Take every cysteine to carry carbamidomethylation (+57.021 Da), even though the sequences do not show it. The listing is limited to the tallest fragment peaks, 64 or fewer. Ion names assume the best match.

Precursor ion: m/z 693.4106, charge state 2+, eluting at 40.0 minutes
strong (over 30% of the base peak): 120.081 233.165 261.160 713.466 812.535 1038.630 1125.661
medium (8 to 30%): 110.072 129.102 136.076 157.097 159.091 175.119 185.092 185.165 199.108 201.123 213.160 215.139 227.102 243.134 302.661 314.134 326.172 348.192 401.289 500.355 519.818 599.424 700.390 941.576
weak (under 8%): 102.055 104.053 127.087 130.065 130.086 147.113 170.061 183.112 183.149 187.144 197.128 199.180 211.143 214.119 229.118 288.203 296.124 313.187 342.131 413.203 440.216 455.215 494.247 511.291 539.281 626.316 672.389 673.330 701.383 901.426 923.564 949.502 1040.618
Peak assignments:
233.165,a2
120.081,immonium F
1125.661,y10
1038.630,y9
812.535,y7
713.466,y6
261.160,b2
227.102,int(PE)
941.576,y8
175.119,y1
500.355,y4
314.134,int(SPE)
519.818,y9++
185.092,int(SP)
199.108,int(PE-CO)
201.123,int(IS)
157.097,int(SP-CO)
185.165,int(VL-CO)
213.160,int(VL)
599.424,y5
326.172,int(PEV)
401.289,y3
348.192,b3
102.055,immonium E
288.203,y2
440.216,int(PEVN)
413.203,int(SPEV)
296.124,int(SPE-H2O)
539.281,int(PEVNV)
183.112,int(IS-H2O)
313.187,int(VNV)
214.119,int(VN)
923.564,y8-H2O
229.118,int(EV)
Proposed sequence: FISPEVNVVLLR
How sure: 99%
Molecular formula: C65H108N16O17
Mass error: -0.9 ppm
Explained intensity: 80%
Cleavages seen: 10 of 11
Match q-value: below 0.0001
Protein match: Microtubule associated protein 1A (EmuJ_000733000, A0A068Y5F7)
Location: 72-83
Stretches of unproven order: F1-I2

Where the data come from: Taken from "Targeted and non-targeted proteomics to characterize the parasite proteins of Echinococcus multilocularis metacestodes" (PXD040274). Source species: Echinococcus multilocularis. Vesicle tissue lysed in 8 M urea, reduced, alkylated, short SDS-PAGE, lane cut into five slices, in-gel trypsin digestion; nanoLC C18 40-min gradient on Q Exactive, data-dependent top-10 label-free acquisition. Sample details: material: metacestode vesicle tissue; method: nanoLC C18, Q Exactive, data-dependent label-free. Cleavage enzyme: trypsin. The data were collected using HCD fragmentation.